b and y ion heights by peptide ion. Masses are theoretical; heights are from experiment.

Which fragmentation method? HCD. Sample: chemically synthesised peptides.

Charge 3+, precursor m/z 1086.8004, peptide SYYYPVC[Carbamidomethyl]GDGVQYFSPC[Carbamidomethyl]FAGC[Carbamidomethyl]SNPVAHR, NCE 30
• 175.119=170 "y1"
• 251.103=839 "b2"
• 312.178=170 "y2"
• 383.215=180 "y3"
• 414.166=999 "b3"
• 499.235=50 "y9²⁺"
• 534.754=20 "y10²⁺"
• 577.229=100 "b4"
• 579.336=260 "y5"
• 608.288=20 "y11²⁺"
• 674.282=20 "b5"
• 688.303=20 "y12²⁺"
• 693.379=30 "y6"
• 736.830=280 "y13²⁺"
• 780.346=140 "y14²⁺"
• 853.880=20 "y15²⁺"
• 935.412=50 "y16²⁺"
• 940.442=60 "y8"
• 997.463=280 "y9"
• 999.441=90 "y17²⁺"
• 1068.500=160 "y10"
• 1077.486=110 "y19²⁺"
• 1163.510=100 "y21²⁺"
• 1215.569=70 "y11"
• 1243.525=160 "y22²⁺"
• 1341.586=400 "y24²⁺"
• 1375.599=20 "y12"
• 1423.118=20 "y25²⁺"
• 1472.652=240 "y13"
• 1559.684=130 "y14"
• 1706.753=30 "y15"

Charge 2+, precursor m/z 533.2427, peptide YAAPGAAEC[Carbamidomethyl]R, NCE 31
• 175.119=50 "y1"
• 235.108=539 "b2"
• 306.145=110 "b3"
• 335.150=60 "y2"
• 380.674=999 "y7²⁺"
• 416.193=170 "y8²⁺"
• 464.192=30 "y3"
• 535.229=70 "y4"
• 606.266=70 "y5"
• 663.288=250 "y6"
• 760.341=679 "y7"
• 831.378=140 "y8"
• 902.415=50 "y9"

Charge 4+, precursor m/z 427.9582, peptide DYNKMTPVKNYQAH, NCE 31
• 156.077=999 "y1"
• 227.114=250 "y2"
• 259.622=10 "y4²⁺"
• 279.098=80 "b2"
• 316.643=10 "y5²⁺"
• 319.503=220 "y8³⁺"
• 355.172=90 "y3"
• 377.165=40 "b6²⁺"
• 380.690=200 "y6²⁺"
• 393.140=80 "b3"
• 430.225=130 "y7²⁺"
• 475.226=60 "b8²⁺"
• 477.578=60 "y12³⁺"
• 478.751=709 "y8²⁺"
• 518.236=130 "y4"
• 521.235=90 "b4"
• 529.275=90 "y9²⁺"
• 632.279=240 "y5"
• 652.276=160 "b5"
• 753.324=20 "b6"
• 760.374=280 "y6"
• 859.442=70 "y7"
• 956.495=30 "y8"

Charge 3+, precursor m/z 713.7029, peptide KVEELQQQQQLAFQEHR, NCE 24
• 556.291=166 "b9²⁺"
• 569.279=333 "y4"
• 599.340=166 "b5"
• 620.320=666 "b10²⁺"
• 676.862=333 "b11²⁺"
• 706.855=166 "y11²⁺"
• 716.347=666 "y5"
• 727.398=333 "b6"
• 787.385=999 "y6"
• 827.426=166 "y13²⁺"
• 855.457=166 "b7"
• 900.469=666 "y7"
• 956.469=666 "y15²⁺"
• 983.516=333 "b8"
• 1006.003=500 "y16²⁺"
• 1028.527=333 "y8"

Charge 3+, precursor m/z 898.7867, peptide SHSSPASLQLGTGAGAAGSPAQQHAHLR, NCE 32
• 175.119=171 "y1"
• 225.098=999 "b2"
• 288.203=86 "y2"
• 312.130=257 "b3"
• 384.188=57 "b8²⁺"
• 399.162=185 "b4"
• 425.262=200 "y3"
• 448.217=43 "b9²⁺"
• 496.299=157 "y4"
• 504.759=43 "b10²⁺"
• 529.286=314 "y9²⁺"
• 567.252=86 "b6"
• 572.802=100 "y10²⁺"
• 601.313=86 "y11²⁺"
• 612.304=29 "b13²⁺"
• 633.358=143 "y5"
• 636.831=100 "y12²⁺"
• 654.284=71 "b7"
• 676.334=43 "b15²⁺"
• 700.861=86 "y14²⁺"
• 711.852=29 "b16²⁺"
• 736.379=43 "y15²⁺"
• 761.417=100 "y6"
• 764.890=29 "y16²⁺"
• 767.368=114 "b8"
• 815.414=43 "y17²⁺"
• 843.925=100 "y18²⁺"
• 889.475=100 "y7"
• 895.427=214 "b9"
• 900.467=100 "y19²⁺"
• 960.512=71 "y8"
• 964.496=86 "y20²⁺"
• 1008.511=157 "b10"
• 1021.038=71 "y21²⁺"
• 1057.565=514 "y9"
• 1064.554=71 "y22²⁺"
• 1065.532=71 "b11"
• 1100.073=29 "y23²⁺"
• 1144.597=100 "y10"
• 1148.599=342 "y24²⁺"
• 1166.580=57 "b12"
• 1192.115=143 "y25²⁺"
• 1201.619=328 "y11"
• 1223.601=29 "b13"
• 1235.631=214 "y26²⁺"
• 1272.656=200 "y12"
• 1294.639=43 "b14"
• 1343.693=71 "y13"
• 1400.714=143 "y14"
• 1471.751=57 "y15"
• 1528.773=86 "y16"
• 1686.842=71 "y18"
• 1799.926=29 "y19"

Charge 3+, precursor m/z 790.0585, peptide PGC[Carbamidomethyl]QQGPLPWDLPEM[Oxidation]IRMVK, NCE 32
• 147.113=143 "y1"
• 155.081=99 "b2"
• 246.181=33 "y2"
• 315.112=209 "b3"
• 443.171=252 "b4"
• 461.746=33 "y7²⁺"
• 510.272=516 "y8²⁺"
• 566.815=252 "y9²⁺"
• 571.229=230 "b5"
• 624.328=44 "y10²⁺"
• 628.251=241 "b6"
• 717.368=55 "y11²⁺"
• 725.304=55 "b7"
• 765.894=439 "y12²⁺"
• 793.442=99 "y6"
• 838.388=999 "b8"
• 870.962=110 "y14²⁺"
• 899.473=187 "y15²⁺"
• 922.485=132 "y7"
• 963.502=55 "y16²⁺"
• 1019.538=933 "y8"
• 1027.532=33 "y17²⁺"
• 1121.520=44 "b10"
• 1132.622=154 "y9"
• 1136.058=33 "y19²⁺"
• 1236.547=230 "b11"
• 1247.649=143 "y10"
• 1349.631=66 "b12"
• 1433.728=55 "y11"
• 1530.781=88 "y12"